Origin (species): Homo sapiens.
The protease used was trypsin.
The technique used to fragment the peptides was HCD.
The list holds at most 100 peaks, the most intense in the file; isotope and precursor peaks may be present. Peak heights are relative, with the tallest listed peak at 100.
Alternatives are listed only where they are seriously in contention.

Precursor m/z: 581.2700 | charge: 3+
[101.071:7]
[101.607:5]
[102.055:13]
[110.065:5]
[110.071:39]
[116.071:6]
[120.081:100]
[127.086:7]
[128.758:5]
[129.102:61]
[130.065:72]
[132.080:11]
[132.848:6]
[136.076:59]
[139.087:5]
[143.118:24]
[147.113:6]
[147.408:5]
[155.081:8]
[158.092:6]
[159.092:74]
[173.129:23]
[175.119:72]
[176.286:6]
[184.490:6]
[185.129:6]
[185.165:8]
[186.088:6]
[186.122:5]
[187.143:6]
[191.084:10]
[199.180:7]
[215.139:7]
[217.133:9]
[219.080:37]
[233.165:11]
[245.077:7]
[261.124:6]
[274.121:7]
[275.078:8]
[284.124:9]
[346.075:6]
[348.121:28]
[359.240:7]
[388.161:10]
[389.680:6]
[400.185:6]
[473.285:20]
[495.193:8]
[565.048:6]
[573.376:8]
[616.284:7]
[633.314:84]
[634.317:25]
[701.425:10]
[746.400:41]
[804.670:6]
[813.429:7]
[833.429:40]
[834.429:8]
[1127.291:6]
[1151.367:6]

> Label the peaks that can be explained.
imm E 102.055
imm F 120.081
b2-CH4SO 155.081
y1-NH3 158.092
imm W 159.092
y1 175.119
int. LA 185.129
a2 191.084
b2 219.080
int. WS 274.121
int. C(cam)N 275.078
b3-CH4SO 284.124
b3 348.121
y3 359.240
y4 473.285
b4 495.193
y5-NH3 616.284
y5 633.314
y5 isotope 634.317
y6 746.400
y7 833.429
y7 isotope 834.429

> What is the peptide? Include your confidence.
M(ox)AEFLDWSLC(cam)NLAR (0.90)

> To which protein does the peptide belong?
Tubulin-specific chaperone D (TBCD, Q9BTW9), residues 225 to 238.

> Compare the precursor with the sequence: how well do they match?
Referenced to the computed m/z of 581.2727, the error is -4.7 ppm.

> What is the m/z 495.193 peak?
Ion: b4. m/z: 495.193. Corresponds to the first 4 residues (MAEF), charge 1+.